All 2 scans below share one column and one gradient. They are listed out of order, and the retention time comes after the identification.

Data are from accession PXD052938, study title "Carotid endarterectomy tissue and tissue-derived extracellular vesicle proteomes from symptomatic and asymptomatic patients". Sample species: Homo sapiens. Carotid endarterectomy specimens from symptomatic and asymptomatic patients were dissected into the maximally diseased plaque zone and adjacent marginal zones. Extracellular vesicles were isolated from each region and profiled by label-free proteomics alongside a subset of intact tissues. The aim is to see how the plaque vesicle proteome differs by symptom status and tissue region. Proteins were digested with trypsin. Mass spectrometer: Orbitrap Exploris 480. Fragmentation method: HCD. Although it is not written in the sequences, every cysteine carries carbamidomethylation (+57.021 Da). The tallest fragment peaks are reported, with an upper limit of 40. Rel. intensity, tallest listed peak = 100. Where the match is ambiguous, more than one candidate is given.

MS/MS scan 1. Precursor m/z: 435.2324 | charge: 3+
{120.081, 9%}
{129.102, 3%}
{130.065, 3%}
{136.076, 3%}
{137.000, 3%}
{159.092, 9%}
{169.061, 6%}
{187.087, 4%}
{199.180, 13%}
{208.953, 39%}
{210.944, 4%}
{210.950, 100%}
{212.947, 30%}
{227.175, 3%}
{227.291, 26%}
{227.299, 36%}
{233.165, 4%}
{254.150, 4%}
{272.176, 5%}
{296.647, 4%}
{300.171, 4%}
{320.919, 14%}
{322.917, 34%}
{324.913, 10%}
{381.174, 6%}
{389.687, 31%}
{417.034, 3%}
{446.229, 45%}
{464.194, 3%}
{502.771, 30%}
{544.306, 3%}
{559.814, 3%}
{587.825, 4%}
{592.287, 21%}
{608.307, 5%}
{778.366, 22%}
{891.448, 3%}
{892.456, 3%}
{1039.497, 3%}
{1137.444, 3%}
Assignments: y4 = 592.29 | y4++ = 296.65 | y5 = 778.37 | y5++ = 389.69 | y6 = 891.45 | y6++ = 446.23 | y7++ = 502.77 | y9++ = 587.83 | y1-H2O = 129.10 | y5-NH3++ = 381.17 | b2-H2O = 169.06 | imm. W = 159.09
Proposed sequence: EGLLLWCQ[+0.9840]RK
Match confidence: 99%
RT (min): 47.4

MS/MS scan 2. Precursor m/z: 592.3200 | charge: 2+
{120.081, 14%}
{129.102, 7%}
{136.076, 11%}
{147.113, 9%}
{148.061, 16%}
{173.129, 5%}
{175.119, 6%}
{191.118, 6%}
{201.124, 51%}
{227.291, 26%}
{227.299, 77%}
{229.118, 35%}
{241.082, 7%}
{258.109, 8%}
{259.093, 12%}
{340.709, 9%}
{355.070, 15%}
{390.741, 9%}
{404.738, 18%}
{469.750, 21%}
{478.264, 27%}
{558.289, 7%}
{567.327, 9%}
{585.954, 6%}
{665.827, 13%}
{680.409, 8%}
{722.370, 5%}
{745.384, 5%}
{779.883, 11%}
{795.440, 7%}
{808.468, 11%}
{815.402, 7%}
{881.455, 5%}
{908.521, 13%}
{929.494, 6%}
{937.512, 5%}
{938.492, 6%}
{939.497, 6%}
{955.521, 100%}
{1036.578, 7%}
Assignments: y1 = 148.06 | y6 = 745.38 | y8 = 955.52 | y8++ = 478.26 | b2 = 229.12 | b7 = 795.44 | b8 = 908.52 | b9 = 1036.58 | y2-H2O = 258.11 | y2-NH3 = 259.09 | y8-H2O = 937.51 | y8-NH3 = 938.49 | y8-NH3++ = 469.75 | a2 = 201.12 | int PLRAE = 567.33 | int PLRAEL = 680.41 | y8-NH3 isotope = 939.50
Proposed sequence: VEPLRAELQE
Match confidence: 99%
RT (min): 33.5